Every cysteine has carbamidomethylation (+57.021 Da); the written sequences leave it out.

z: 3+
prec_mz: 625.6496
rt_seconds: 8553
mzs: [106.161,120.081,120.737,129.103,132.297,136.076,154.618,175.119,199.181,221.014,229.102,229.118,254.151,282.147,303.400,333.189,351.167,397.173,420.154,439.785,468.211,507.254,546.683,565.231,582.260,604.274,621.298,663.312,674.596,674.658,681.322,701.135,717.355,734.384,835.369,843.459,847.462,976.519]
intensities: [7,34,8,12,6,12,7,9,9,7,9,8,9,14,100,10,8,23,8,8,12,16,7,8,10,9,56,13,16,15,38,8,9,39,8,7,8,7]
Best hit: [-17.0265]-QGLDANVFAEIINSSTGR - almost certain
Modifications: cyclisation to pyroglutamate on the N-terminus; Formula: C80H127N23O29; Precursor error: +5.3 ppm; Share of listed intensity explained: 56%; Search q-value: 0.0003; Neutral mass: 1873.927 Da; Residues whose order the peaks leave open: Q1-L3, F8-A9, T16-G17
Annotated peaks:
621.298,y6+
734.384,y7+
681.322,b7+
120.081,Imm-F
397.173,b4+
507.254,y5+
282.147,b3+
663.312,b7-H2O+
468.211,b5+
333.189,y3+
582.260,b6+
175.119,y1+
717.355,y7-NH3+
604.274,y6-NH3+
254.151,a3+
565.231,b6-NH3+
847.462,y8+
229.118,int LD
976.519,y9+

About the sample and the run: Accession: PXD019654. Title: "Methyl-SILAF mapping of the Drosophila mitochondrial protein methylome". Derived from Drosophila melanogaster. Enzyme: trypsin. Acquired with HCD fragmentation.